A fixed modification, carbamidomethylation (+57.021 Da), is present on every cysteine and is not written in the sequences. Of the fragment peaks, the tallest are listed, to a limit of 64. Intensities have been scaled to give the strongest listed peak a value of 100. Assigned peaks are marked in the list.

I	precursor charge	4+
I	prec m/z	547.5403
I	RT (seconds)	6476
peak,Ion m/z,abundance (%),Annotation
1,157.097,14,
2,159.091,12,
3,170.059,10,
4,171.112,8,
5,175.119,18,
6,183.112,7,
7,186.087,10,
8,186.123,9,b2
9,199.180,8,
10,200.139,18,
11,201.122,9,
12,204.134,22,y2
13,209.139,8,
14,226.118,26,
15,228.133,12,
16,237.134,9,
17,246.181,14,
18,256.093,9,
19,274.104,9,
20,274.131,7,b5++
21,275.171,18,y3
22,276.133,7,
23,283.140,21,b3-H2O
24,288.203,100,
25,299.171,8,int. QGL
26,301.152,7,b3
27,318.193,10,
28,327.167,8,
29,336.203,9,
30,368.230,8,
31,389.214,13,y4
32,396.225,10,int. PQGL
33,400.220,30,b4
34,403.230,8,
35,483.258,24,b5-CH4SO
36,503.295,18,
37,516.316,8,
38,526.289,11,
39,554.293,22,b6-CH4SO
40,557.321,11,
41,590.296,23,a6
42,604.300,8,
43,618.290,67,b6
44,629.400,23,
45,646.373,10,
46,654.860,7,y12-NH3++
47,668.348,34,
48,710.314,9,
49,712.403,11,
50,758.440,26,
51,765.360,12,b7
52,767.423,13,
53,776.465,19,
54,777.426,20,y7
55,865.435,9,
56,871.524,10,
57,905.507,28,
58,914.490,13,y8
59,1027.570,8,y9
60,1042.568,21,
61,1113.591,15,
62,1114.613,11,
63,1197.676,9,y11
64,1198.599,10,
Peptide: KGDVM(ox)AFPQGLLHFQINAGK
Confidence: 99%
Also possible: none in contention
PTMs: oxidation on M5; Error: +0.7 ppm; Intensity explained: 35%; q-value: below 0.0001; Neutral mass: 2186.132 Da
Likely co-fragmented peptide: HVVFGQVIEGLNVVK (3+), giving b2 237.134; y2 246.181; b3 336.203; y6 629.400; b6 668.348; y7 758.440; b7 767.423; y8 871.524

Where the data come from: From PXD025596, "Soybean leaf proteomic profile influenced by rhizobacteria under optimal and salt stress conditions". The material is from Glycine max. Enzymatic digestion was performed using trypsin. Instrument of acquisition: Q Exactive HF.